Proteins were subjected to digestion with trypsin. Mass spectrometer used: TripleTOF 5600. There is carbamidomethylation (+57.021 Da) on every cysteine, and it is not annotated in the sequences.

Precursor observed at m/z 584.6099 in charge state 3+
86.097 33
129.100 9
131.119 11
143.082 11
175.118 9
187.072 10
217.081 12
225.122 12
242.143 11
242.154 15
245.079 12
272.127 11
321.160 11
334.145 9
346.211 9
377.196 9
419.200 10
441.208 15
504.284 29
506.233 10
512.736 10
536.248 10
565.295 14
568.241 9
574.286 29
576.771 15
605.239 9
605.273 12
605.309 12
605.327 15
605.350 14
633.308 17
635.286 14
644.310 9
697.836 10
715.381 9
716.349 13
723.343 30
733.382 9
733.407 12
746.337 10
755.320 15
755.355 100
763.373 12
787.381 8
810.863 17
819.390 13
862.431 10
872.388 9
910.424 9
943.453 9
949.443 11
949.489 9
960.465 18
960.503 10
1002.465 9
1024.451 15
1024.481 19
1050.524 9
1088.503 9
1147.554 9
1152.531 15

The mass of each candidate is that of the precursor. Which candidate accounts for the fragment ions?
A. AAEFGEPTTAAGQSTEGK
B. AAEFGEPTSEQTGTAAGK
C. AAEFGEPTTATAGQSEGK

The answer is B. Looking at matched b and y ions, we get 7 for A, 12 for B and 7 for C.

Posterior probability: 99%
Explained peaks: 346.211 y4 | 504.284 y6 | 605.327 y7 | 733.382 y8 | 862.431 y9 | 949.443 y10 | 1050.524 y11 | 1147.554 y12 | 574.286 y12++ | 143.082 b2 | 272.127 b3 | 419.200 b4 | 715.381 y8-H2O | 716.349 y8-NH3 | 872.388 b9-H2O